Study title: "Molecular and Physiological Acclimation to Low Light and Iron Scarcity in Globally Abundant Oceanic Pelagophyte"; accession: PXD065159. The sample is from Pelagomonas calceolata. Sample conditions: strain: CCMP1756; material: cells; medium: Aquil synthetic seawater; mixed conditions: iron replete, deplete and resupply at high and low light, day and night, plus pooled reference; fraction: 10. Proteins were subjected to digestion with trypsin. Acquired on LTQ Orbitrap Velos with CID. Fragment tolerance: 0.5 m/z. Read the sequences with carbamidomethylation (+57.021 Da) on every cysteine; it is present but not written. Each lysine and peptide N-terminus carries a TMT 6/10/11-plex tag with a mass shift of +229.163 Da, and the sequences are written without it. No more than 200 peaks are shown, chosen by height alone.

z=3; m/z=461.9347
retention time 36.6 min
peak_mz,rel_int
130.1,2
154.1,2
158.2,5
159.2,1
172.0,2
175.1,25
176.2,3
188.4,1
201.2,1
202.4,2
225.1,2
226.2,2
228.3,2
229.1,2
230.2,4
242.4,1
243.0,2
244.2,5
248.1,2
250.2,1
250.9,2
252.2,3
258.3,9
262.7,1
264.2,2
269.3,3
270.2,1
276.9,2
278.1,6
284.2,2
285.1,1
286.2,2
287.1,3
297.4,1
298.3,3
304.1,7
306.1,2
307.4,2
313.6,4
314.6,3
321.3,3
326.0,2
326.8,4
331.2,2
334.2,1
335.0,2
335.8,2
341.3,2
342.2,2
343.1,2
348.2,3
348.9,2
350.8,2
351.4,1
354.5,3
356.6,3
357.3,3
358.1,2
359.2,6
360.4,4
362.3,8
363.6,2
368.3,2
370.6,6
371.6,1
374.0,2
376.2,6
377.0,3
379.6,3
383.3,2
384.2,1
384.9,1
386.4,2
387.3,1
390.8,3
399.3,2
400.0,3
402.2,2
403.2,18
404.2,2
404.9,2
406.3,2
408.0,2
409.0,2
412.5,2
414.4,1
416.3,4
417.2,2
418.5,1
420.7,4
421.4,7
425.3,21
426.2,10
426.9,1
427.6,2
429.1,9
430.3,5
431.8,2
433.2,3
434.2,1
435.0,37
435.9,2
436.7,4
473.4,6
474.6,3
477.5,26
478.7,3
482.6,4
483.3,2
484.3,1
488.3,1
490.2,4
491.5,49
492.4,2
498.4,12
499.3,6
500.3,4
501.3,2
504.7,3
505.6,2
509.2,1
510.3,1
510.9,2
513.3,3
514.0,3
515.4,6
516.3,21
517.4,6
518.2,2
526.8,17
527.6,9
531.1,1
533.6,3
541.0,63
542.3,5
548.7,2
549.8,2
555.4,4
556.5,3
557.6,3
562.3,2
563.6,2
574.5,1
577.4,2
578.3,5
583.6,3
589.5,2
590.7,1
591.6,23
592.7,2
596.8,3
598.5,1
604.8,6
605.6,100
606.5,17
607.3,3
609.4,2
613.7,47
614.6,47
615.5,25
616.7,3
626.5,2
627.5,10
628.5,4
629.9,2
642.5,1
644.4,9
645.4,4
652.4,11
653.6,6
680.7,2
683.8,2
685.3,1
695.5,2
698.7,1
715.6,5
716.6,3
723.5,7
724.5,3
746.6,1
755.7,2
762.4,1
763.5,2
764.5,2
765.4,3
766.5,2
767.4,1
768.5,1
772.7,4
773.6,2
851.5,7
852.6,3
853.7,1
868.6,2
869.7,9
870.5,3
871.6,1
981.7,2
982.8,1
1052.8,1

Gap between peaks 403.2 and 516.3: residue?
Measured gap 113.1 versus residue mass 113.1: a match to leucine or isoleucine (L/I).

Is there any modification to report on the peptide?
No.

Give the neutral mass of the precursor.
1382.782 Da [(m/z − 1.00728) × 3].

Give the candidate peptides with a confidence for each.
ERPGAQLVER (firm)

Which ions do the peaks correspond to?
175.1 (y1); 258.3 (b2++); 304.1 (y2); 331.2 (a1); 359.2 (b1); 403.2 (y3); 404.2 (y3 isotope); 435.0 (b6++); 491.5 (b7++); 498.4 (b2-NH3 or y4-H2O); 515.4 (b2); 516.3 (y4); 517.4 (y4 isotope); 541.0 (b8++); 605.6 (b9++); 644.4 (y5); 645.4 (y5 isotope); 652.4 (b4-NH3)

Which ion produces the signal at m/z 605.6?
Identity of m/z 605.6: b9++ - the first 9 residues (ERPGAQLVE), charge 2+.

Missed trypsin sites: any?
No.